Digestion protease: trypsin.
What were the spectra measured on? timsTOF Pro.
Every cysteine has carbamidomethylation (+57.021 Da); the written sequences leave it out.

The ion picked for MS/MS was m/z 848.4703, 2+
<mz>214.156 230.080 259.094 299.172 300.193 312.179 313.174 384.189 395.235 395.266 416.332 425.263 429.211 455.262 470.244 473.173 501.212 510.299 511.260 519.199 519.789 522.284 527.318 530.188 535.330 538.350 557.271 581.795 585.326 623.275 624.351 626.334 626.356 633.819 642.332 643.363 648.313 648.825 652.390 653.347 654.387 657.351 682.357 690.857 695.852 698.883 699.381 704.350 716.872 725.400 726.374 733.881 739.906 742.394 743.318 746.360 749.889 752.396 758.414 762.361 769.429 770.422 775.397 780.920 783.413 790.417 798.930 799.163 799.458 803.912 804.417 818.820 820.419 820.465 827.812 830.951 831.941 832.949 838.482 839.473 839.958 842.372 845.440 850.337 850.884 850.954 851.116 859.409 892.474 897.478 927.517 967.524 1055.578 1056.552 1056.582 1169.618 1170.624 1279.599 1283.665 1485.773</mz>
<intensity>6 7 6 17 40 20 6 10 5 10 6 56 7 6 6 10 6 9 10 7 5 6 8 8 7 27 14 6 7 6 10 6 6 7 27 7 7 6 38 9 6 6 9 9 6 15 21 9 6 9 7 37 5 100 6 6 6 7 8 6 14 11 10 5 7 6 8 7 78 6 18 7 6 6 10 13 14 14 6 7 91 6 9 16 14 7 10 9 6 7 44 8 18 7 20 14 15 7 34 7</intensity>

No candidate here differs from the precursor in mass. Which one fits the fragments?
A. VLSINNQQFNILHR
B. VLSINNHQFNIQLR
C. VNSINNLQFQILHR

Candidate A. b and y ions matched to peaks: 17 for A, 9 for B and 5 for C.

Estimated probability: 0.99
What each peak is:
300.193  b_3
312.179  y_2
395.266  b_4-H2O
425.263  y_3
429.211  SINN internal
510.299  b_5-NH3
527.318  b_5
538.350  y_4
633.819  y_10-NH3^2
642.332  y_10^2
652.390  y_5
698.883  y_11^2
699.381  y_11^2 iso1
733.881  y_12-NH3^2
742.394  y_12^2
752.396  b_7-NH3
769.429  b_7
790.417  y_13-NH3^2
798.930  y_13^2
799.458  y_6
839.473  prec-H2O^2
839.958  prec-NH3^2
897.478  b_8
927.517  y_7
1055.578  y_8
1056.582  y_8 iso1
1169.618  y_9
1170.624  y_9 iso1
1283.665  y_10